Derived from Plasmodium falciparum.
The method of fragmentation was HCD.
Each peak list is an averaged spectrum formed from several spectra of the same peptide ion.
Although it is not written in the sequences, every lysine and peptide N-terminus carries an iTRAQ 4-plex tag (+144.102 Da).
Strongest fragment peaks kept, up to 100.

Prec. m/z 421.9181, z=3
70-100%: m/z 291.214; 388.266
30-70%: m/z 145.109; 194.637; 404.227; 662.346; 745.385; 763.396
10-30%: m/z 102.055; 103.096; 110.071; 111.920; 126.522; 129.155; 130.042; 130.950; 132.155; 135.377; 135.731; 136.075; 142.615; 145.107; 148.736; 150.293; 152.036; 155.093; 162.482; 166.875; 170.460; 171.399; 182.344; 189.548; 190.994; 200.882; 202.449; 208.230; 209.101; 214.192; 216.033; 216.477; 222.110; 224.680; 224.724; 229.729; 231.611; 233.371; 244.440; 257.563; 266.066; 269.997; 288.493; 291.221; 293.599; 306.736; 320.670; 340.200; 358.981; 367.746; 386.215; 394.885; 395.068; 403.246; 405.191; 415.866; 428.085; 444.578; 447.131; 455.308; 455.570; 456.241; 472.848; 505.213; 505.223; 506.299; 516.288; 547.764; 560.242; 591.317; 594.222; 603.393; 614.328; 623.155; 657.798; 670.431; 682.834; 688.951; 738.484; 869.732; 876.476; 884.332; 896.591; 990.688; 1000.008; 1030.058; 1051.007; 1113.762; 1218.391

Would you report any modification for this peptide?
No.

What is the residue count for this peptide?
Residue count: 9.

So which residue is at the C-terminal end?
Lysine [K].

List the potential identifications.
LTSTDTIPK
Confidence: 0.99
Not ruled out: none found

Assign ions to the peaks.
y1 291.214, y2 388.266, y2++ 194.637, b5 662.346, b6 763.396, b7 876.476, b6-H2O 745.385, tag ion 145.109

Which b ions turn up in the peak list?
b5, b6 and b7.

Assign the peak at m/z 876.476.
The peak at m/z 876.476 is b7: the first 7 residues (LTSTDTI), charge 1+.

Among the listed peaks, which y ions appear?
y1 and y2.